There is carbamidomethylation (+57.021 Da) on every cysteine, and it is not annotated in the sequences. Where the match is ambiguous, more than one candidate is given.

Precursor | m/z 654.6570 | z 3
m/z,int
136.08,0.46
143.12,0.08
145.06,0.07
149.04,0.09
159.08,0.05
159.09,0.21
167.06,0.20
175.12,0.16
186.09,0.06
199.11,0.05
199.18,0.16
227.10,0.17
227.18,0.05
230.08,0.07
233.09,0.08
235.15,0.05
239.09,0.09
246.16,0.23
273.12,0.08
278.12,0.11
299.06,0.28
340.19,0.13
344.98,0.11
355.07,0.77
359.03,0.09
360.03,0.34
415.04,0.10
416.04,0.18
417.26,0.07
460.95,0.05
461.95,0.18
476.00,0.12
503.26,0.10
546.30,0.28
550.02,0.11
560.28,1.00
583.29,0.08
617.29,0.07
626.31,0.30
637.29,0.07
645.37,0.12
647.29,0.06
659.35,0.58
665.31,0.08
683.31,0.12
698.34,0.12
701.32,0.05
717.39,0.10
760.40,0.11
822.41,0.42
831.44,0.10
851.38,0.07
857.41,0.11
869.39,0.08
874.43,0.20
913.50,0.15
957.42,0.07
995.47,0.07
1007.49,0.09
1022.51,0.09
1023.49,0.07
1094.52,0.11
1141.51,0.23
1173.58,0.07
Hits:
1. YNPEITAADLNDVEK(+43.01)AR	probable, 90%
Modifications: carbamylation on K15; Chemical formula: C83H132N24O31; Mass error: +0.1 ppm; From protein: Lysine--tRNA ligase (lysS, Q9HXU0); Protein positions: 332-348; Neutral mass: 1960.949 Da
Peak assignments: 136.08 (imm Y), 175.12 (y1), 246.16 (y2), 278.12 (b2), 340.19 (internal-PEI), 417.26 (y3), 546.30 (y4), 617.29 (b5), 645.37 (y5), 701.32 (b6-NH3), 760.40 (y6), 857.41 (y7-NH3), 874.43 (y7), 957.42 (b9-H2O), 1173.58 (y10)

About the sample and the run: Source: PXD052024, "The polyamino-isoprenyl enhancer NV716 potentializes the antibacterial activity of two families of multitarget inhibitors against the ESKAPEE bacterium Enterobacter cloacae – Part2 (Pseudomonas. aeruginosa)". The material is from Pseudomonas aeruginosa BWHPSA046. Target proteins of the cyclophostin/cyclipostin analog inhibitor probe CyC32yne were captured from a total lysate of Pseudomonas aeruginosa PAO1 by click-chemistry activity-based protein profiling. Probe-treated lysate was compared with a DMSO control lysate by label-free proteomics. The sample: strain: PAO1; material: total cell lysate; extract: streptavidin enrichment of desthiobiotin-clicked proteins. Protease for the digest: trypsin. Instrument = Q Exactive Plus. Peaks come from MaxQuant's processed lists, in which most multiply charged fragments are given as 1+.